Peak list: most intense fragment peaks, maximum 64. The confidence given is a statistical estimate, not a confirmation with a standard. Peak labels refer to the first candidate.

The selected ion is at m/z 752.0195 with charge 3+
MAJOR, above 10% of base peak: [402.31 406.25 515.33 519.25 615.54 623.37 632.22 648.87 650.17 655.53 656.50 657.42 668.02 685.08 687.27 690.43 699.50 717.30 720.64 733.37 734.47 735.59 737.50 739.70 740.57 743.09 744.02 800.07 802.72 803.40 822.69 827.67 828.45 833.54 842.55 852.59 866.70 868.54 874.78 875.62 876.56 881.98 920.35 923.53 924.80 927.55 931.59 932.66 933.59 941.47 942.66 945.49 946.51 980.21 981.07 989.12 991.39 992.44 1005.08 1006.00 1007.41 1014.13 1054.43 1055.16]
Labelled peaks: y4 (406.25); y5 (519.25); b11(2+) (632.22); y6 (650.17); y12(2+) (655.53); b14(2+) (802.72); b15(2+) (868.54); b16(2+) (924.80); y17(2+) (932.66); b8 (945.49); b8 13C (946.51); y18(2+) (989.12); y9 (991.39); y9 13C (992.44); b19(2+) (1054.43)
Candidate: NYIDPDNIFGNNNLMIGDSK, 0.90
PTMs: none
Monoisotopic mass: 2253.0372 Da
Precursor error: -0.2 ppm
Share of listed intensity explained: 29%
Bonds covered: 8 of 19

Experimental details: The biological material was derived from Magallana gigas. Conditions of this sample: material: gill mitochondria; extract: phosphoprotein-enriched mitochondrial proteins. The protease used was trypsin. Fragments were measured at unit resolution, so match them within 0.5 m/z.